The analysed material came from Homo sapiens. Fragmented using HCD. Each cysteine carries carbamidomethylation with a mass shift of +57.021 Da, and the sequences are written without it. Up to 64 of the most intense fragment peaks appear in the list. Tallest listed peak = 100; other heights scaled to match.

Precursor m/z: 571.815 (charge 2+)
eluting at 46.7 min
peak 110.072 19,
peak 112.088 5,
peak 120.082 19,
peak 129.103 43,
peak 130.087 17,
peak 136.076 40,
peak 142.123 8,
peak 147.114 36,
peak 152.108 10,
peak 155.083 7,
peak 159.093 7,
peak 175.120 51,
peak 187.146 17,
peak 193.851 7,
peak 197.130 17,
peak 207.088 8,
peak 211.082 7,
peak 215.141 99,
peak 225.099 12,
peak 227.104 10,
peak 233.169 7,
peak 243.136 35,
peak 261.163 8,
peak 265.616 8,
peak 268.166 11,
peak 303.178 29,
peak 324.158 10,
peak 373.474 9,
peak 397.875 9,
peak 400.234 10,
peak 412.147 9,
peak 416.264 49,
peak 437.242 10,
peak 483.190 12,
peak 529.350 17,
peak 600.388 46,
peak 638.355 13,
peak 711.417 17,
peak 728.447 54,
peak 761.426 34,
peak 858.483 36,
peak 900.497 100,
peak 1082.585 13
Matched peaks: 175.120 y1 +R; 303.178 y2 +Q; 416.264 y3 +L; 529.350 y4 +I; 600.388 y5 +A; 728.447 y6 +Q; 900.497 y8 +GD; 243.136 b2 +LE; 711.417 y6-NH3; 215.141 a2; 112.088 immonium R-NH3
Ranked matches: {"LEGDQAILQR": 0.99}
Elemental formula: C48H83N15O17 | Intensity explained: 51% | Protein match: Arf-GAP with SH3 domain, ANK repeat and PH domain-containing protein 3 (ASAP3, Q8TDY4) | Protein positions: 45-54 | Precursor neutral mass: 1141.615 Da | Order taken from the database: L1-E2, G3-D4